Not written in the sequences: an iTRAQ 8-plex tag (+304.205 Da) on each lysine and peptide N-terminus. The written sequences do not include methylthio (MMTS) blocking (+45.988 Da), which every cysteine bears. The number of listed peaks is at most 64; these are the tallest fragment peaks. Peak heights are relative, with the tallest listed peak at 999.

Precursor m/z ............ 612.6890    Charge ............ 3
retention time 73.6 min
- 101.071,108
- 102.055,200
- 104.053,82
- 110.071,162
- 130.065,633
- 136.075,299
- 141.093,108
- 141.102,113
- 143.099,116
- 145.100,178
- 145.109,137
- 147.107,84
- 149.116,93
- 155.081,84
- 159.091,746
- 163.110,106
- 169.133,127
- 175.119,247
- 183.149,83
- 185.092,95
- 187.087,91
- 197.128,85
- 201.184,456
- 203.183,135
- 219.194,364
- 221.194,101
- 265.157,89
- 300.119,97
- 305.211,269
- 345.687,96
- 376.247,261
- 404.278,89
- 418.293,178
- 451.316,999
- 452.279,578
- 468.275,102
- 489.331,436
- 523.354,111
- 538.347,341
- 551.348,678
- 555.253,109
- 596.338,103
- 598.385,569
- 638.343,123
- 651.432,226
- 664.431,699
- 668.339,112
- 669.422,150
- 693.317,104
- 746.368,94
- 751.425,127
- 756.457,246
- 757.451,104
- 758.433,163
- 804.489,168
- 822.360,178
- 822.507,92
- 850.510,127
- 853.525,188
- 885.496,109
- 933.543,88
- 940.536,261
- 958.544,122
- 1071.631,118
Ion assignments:
y1 451.316
y2 598.385
y3 669.422
y4 756.457
y5 885.496
b1 452.279
b2 551.348
b3 664.431
b4 850.510
b5-H2O 933.543
a2 523.354
E immonium 102.055
W immonium 159.091
whole tag 305.211
Interpretation: FVIWTESAFK - 0.99
Calculated monoisotopic mass: 1835.0443 Da; Error: +0.5 ppm; Explained intensity: 41%; Backbone bonds with an ion: 9 of 9; Observed mass: 1835.045 Da; Order not fixed by the main ion series: none

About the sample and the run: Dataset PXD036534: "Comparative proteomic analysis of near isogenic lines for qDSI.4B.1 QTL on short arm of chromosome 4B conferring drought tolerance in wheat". This sample is of Triticum aestivum origin. Sample conditions: strain: near-isogenic line pair qDSI.4B.1-8; material: flag leaf; time: 7 days after anthesis; fraction: 8. Digestion enzyme: trypsin. The mass spectrometer used for acquisition was Q Exactive HF.